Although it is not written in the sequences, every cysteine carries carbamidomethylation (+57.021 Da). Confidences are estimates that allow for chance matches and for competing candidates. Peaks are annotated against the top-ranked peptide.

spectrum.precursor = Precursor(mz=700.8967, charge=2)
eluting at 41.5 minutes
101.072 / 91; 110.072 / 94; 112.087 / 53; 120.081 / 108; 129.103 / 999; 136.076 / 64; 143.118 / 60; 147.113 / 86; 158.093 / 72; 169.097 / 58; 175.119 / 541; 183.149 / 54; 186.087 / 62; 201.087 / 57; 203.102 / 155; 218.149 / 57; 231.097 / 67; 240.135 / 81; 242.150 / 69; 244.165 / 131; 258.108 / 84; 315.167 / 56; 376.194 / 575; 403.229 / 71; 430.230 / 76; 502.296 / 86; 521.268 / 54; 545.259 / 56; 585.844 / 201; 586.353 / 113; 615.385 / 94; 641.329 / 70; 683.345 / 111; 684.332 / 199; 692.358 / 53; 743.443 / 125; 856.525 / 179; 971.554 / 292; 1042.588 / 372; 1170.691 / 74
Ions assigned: 175.119 -> y1 +R, 403.229 -> y3 +LD, 502.296 -> y4 +V, 615.385 -> y5 +L, 743.443 -> y6 +Q, 856.525 -> y7 +L, 971.554 -> y8 +D, 1042.588 -> y9 +A, 1170.691 -> y10 +K, 585.844 -> y10²⁺, 231.097 -> b2 +TE, 430.230 -> b4 +KA, 545.259 -> b5 +D, 158.093 -> y1-NH3, 203.102 -> a2, 242.150 -> int LQ, 315.167 -> int KAD, 101.072 -> Imm-Q, 112.087 -> Imm-R-NH3
Candidate peptides:
1. TEKADLQLVLDR (90%)
Formula: C60H105N17O21
Intensity explained: 46%
Observed mass: 1399.779 Da

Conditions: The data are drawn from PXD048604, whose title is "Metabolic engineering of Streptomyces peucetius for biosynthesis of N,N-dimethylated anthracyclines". Species of origin: Streptomyces peucetius subsp. caesius. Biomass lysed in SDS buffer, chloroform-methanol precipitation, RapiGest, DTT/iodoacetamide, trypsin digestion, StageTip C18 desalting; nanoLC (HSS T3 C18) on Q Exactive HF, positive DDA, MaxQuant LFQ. The digest was prepared with trypsin. Spectra were acquired by HCD fragmentation; the instrument was Q Exactive HF.